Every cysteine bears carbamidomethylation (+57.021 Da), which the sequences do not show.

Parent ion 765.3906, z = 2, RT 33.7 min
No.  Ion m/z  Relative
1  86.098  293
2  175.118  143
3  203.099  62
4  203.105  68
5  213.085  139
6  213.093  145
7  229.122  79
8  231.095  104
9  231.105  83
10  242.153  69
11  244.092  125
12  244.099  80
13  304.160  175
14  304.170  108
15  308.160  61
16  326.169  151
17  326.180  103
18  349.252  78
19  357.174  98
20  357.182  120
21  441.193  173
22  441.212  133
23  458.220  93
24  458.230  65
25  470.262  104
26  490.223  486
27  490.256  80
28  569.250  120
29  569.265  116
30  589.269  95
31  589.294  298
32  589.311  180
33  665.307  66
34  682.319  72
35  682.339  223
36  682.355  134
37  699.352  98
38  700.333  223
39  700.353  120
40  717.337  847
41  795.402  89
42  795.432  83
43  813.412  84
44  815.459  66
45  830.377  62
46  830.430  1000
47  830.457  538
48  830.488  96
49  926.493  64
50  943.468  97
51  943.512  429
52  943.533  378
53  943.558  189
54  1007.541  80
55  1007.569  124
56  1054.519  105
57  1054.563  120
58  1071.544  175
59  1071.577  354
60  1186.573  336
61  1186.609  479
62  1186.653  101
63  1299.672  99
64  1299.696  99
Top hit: ETLDQLIQVGEER
Match confidence: 99%
Modifications: none; Molecular formula: C64H108N18O25; Precursor mass error: -4.3 ppm; Matched intensity: 60%; Bond coverage: 10 of 12; Precursor neutral mass: 1528.767 Da; Order not shown by the fragments: E1-T2, G10-E11
What each peak is:
imm(L/I): 86.098
y_1: 175.118
a_2: 203.105
b_2-H2O: 213.085
b_2: 231.095
int DQ: 244.092
y_2: 304.160
b_3-H2O: 326.169
int LDQ: 357.174
b_4-H2O: 441.193
int TLDQ: 458.220
int LDQL: 470.262
y_4: 490.223
b_5-H2O: 569.250
y_5: 589.294
b_6-H2O: 682.339
y_6-H2O: 699.352
y_6-NH3: 700.333
b_6: 700.353
y_6: 717.337
b_7-H2O: 795.432
y_7-NH3: 813.412
y_7: 830.430
y_8-NH3: 926.493
y_8: 943.512
y_9-NH3: 1054.563
y_9: 1071.577
y_10: 1186.609
y_11: 1299.696

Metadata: The sample originates from Streptomyces globisporus. Mycelium sonicated in ammonium bicarbonate, TCA/acetone precipitation, DTT reduction, iodoacetamide alkylation, trypsin/LysC digestion; microflow C18 LC (90 min gradient) on a TripleTOF 5600, positive ESI, data-dependent acquisition. Experimental condition: material: mycelium; setting: rhizosphere isolate of wild medicinal plants; medium: ISP-4 broth; time: 3 days growth; extract: intracellular proteins, tryptic digest. Enzymatic digestion was performed using trypsin. MS instrument: TripleTOF 5600.